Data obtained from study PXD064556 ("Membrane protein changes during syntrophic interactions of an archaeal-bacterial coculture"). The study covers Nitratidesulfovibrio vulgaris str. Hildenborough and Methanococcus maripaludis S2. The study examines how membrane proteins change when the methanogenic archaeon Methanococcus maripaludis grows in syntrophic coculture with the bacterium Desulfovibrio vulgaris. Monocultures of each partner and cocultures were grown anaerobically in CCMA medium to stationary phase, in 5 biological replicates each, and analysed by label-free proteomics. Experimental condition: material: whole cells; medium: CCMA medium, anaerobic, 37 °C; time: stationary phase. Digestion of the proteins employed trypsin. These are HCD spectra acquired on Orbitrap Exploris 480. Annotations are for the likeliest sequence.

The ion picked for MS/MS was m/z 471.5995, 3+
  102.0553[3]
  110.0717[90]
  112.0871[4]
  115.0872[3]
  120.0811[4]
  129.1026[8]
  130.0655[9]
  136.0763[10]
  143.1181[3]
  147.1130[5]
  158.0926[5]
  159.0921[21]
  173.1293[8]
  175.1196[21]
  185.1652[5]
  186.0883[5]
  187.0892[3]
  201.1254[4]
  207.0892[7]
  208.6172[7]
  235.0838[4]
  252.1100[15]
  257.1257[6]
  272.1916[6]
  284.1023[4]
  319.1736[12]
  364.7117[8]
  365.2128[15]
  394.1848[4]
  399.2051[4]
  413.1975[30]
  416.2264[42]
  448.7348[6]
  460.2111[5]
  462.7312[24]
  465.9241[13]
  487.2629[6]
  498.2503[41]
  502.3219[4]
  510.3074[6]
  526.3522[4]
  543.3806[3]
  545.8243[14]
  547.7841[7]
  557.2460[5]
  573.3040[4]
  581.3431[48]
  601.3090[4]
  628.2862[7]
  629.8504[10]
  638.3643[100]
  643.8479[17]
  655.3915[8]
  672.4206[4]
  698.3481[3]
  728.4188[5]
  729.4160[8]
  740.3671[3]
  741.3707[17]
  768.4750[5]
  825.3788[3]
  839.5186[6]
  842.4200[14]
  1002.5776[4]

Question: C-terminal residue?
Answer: Arginine, written R.

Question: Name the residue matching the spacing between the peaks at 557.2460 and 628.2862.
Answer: gap=71.0402; residue=alanine (A); residue mass=71.0371

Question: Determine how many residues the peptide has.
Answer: A total of 12 residues.

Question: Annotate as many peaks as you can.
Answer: y1 (175.12), y4^2 (272.19), y5 (672.42), y8^2 (510.31), y9^2 (545.82), y10^2 (581.34), y11^2 (638.36), b2 (252.11), b4 (394.18), b5 (557.25), b6 (628.29), b7 (741.37), y1-17 (158.09), y4-17 (526.35), y5-17 (655.39), y6-17 (768.48), y7-17 (839.52), y8-17 (1002.58), y11-17^2 (629.85), b2-17 (235.08), parent-17^3 (465.92), NA internal (186.09), NAA internal (257.13), E immonium (102.06), H immonium (110.07), R-17 immonium (112.09), Y immonium (136.08)

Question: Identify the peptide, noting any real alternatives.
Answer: HNAAYALEVLRR (99%)

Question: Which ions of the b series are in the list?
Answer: b2, b4, b5, b6 and b7.

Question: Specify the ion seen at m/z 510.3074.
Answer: Identity of m/z 510.3074: y8^2 - the last 8 residues (YALEVLRR), charge 2+.

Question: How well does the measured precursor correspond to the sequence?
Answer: With a calculated m/z of 471.5968, the error comes to +5.8 ppm.